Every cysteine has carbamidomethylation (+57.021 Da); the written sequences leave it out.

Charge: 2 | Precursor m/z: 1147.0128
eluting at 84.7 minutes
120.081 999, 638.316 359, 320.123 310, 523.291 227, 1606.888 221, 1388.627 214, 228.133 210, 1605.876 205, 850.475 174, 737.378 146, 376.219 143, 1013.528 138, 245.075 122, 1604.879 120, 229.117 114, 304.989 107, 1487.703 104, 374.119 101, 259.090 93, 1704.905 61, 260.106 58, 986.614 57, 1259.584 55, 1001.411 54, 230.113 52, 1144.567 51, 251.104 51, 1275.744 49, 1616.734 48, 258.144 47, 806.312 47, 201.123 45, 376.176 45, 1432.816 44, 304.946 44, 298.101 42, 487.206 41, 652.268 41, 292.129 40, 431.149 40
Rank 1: GDFLDEEVEDMYLVDFTQK 0.99
Modifications: none
Error: -1.5 ppm
Explained intensity: 72%
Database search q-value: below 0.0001
From protein: Coiled-coil domain-containing protein 174 (Ccdc174, Q3U155)
Organism: Mus musculus
Observed mass: 2292.011 Da
Residues the ladder does not order: G1-F3, L4-E6, T17-K19
Assigned peaks:
Imm-F: 120.081
internal LD-CO: 201.123
internal LD: 229.117
internal TQ: 230.113
internal DE: 245.075
y2-NH3: 258.144
internal EE: 259.090
a3: 292.129
b3: 320.123
internal DEE: 374.119
y3: 376.219
internal LDEE: 487.206
y4: 523.291
y5: 638.316
y6: 737.378
b7: 806.312
y7: 850.475
y8: 1013.528
y9: 1144.567
y10: 1259.584
y11: 1388.627
y12: 1487.703
y13: 1616.734

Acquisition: The sample derives from Mus musculus. The sample: material: male germ cells; time: round spermatids; fraction: fraction 1. The digestion used trypsin. The measurements used Q Exactive HF as the mass spectrometer and HCD for fragmentation.